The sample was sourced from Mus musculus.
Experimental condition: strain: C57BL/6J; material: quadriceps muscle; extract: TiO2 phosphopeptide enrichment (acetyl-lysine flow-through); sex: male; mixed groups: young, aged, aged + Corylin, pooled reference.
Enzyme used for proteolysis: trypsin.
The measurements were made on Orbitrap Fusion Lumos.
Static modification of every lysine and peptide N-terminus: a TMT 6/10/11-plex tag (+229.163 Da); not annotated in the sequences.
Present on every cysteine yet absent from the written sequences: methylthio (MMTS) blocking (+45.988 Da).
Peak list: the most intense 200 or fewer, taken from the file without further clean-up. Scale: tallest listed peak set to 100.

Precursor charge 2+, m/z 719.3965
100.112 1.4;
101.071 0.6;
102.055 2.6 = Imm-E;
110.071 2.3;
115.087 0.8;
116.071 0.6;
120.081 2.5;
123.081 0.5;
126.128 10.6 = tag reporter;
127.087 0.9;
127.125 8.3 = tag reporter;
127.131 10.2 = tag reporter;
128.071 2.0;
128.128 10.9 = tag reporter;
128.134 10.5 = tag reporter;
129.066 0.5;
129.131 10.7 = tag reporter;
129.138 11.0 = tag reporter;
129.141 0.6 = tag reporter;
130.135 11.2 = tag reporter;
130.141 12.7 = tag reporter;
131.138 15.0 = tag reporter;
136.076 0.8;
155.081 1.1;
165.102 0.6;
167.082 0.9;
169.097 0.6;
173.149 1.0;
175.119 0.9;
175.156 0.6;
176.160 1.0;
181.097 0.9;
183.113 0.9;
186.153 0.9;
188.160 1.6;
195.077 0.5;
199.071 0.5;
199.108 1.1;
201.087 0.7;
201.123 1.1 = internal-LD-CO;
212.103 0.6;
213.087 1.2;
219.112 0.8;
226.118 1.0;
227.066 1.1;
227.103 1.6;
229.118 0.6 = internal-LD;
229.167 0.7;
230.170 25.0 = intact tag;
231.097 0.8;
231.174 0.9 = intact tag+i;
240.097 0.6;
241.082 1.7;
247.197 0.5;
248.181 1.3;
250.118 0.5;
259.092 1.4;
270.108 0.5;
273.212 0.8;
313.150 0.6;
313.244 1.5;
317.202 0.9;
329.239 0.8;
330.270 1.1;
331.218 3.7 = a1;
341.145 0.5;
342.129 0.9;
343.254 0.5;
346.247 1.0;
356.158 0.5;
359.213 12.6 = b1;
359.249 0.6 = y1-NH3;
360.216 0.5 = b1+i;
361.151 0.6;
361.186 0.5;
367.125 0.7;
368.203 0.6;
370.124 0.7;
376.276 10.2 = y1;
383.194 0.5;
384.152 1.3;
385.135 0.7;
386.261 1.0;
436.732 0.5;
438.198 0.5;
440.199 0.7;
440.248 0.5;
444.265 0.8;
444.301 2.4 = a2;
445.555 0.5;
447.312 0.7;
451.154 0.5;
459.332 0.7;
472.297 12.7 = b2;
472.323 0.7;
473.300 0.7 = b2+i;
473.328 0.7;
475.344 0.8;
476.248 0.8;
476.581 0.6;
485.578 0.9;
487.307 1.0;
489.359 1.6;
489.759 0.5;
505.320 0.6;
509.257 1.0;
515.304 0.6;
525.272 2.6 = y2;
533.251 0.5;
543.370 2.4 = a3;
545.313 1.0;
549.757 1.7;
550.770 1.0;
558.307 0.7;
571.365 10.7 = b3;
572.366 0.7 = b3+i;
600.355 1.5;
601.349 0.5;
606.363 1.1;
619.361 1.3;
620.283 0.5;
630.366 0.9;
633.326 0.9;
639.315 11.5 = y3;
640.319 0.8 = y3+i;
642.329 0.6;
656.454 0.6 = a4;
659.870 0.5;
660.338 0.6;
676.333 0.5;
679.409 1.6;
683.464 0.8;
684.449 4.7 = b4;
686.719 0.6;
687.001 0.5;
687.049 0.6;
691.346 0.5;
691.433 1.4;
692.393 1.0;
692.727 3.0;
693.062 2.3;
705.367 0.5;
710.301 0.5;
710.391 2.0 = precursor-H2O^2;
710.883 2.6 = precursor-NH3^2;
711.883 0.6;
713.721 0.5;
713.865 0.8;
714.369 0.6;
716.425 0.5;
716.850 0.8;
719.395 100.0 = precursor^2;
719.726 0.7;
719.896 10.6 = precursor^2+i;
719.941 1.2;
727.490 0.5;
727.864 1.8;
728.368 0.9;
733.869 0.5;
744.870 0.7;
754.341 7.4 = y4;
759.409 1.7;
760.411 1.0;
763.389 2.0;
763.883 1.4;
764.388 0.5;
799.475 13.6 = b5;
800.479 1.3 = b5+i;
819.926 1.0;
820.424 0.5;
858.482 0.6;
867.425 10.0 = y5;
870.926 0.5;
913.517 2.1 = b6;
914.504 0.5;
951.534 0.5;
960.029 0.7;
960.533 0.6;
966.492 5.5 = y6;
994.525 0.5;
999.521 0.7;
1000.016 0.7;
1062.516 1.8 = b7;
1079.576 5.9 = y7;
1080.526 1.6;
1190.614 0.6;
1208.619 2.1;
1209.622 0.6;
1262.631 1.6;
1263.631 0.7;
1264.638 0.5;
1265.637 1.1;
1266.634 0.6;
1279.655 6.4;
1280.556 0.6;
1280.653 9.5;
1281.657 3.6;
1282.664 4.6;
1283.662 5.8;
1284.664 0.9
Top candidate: ELVLDNCK
Chance of being right: 99%
Calculated monoisotopic mass: 1436.7773 Da; Mass error: +0.8 ppm; Bond coverage: 7 of 7; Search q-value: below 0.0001; Neutral mass: 1436.778 Da; Order not shown by the fragments: none